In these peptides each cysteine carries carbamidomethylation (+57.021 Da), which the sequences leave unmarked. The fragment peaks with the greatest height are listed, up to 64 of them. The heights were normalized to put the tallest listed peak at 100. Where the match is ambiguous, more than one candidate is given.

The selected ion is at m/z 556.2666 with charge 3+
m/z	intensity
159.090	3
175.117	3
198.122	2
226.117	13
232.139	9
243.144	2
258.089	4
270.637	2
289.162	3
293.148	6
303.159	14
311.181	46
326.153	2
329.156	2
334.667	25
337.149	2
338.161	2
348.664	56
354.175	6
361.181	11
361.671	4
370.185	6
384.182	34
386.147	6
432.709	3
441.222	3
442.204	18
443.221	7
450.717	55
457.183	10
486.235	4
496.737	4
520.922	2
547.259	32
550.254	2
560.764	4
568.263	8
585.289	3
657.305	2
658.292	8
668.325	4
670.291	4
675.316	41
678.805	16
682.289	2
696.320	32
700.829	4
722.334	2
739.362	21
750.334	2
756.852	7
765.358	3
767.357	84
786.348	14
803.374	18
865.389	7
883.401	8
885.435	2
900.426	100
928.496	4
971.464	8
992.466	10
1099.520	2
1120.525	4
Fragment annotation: none
Putative IDs: no reliable match

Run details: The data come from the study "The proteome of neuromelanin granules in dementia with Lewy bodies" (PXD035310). The sample is from Homo sapiens. The digesting enzyme was trypsin. Precursors were fragmented using HCD; instrument: Orbitrap Fusion Lumos.